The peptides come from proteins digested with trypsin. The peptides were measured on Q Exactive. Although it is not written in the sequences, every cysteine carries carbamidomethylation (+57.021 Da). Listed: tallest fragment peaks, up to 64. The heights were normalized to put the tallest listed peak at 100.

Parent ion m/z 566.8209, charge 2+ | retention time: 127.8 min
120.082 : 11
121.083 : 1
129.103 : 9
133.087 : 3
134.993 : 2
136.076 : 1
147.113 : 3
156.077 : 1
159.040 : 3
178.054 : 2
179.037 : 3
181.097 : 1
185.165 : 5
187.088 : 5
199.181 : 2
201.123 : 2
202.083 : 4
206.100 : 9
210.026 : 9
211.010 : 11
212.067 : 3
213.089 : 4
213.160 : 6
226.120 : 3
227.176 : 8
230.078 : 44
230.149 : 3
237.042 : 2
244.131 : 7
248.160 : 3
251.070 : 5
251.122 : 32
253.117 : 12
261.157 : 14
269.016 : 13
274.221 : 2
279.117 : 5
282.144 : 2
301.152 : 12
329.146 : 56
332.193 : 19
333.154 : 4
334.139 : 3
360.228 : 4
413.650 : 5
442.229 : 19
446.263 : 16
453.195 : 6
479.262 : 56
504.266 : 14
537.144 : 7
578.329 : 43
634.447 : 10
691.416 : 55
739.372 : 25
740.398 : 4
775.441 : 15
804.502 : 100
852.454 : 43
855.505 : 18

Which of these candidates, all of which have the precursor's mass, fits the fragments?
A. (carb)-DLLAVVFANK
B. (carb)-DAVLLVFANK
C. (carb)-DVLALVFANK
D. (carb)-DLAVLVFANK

B, (carb)-DAVLLVFANK. The number of matched b and y ions is 6 for A, 11 for B, 8 for C and 8 for D.

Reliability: 0.85
Ions assigned: imm(F) = 120.082; y1-H2O = 129.103; y1 = 147.113; b1 = 159.040; internal VL-CO = 185.165; internal LL-CO = 199.181; a2 = 202.083; b2-H2O = 212.067; internal VL = 213.160; internal LL = 227.176; b2 = 230.078; y2-NH3 = 244.131; y2 = 261.157; a3 = 301.152; b3 = 329.146; y3 = 332.193; internal FAN = 333.154; internal LVF = 360.228; b4 = 442.229; y4 = 479.262; y5 = 578.329; y6 = 691.416; y7 = 804.502